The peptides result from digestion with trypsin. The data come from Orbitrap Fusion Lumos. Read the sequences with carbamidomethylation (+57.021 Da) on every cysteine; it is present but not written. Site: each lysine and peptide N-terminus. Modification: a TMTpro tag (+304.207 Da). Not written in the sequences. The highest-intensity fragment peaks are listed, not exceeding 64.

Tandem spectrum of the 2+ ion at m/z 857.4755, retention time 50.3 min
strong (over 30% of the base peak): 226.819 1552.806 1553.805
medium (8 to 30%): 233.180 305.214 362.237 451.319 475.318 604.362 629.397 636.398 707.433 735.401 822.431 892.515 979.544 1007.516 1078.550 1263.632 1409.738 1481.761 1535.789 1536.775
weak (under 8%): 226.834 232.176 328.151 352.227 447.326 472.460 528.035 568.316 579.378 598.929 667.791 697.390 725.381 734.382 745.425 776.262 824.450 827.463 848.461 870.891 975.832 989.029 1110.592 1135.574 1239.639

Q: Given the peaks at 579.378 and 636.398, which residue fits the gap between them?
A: Between the peaks lies a gap of 57.020, matching glycine (G), for which the residue mass is 57.021.

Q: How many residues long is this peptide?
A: 11 residues long.

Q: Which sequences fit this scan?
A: GLEMSGQAGQK
Est. probability: 0.99

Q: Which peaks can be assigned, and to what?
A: 305.214 [tag ion] | 362.237 [b1+] | 447.326 [a2+] | 451.319 [y1+] | 475.318 [b2+] | 579.378 [y2+] | 604.362 [b3+] | 636.398 [y3+] | 707.433 [y4+] | 735.401 [b4+] | 822.431 [b5+] | 848.461 [parent-H2O++] | 892.515 [y6+] | 979.544 [y7+] | 1007.516 [b7+] | 1078.550 [b8+] | 1110.592 [y8+] | 1135.574 [b9+] | 1239.639 [y9+] | 1263.632 [b10+]

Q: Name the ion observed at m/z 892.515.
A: For m/z 892.515, the assignment is y6+: the last 6 residues (GQAGQK), charge 1+.

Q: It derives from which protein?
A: EcxA zinc-binding domain-containing protein (Bd3137, Q6MIL8), residues 103 to 113.

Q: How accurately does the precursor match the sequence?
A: Error -0.7 ppm vs. calculated m/z 857.4761.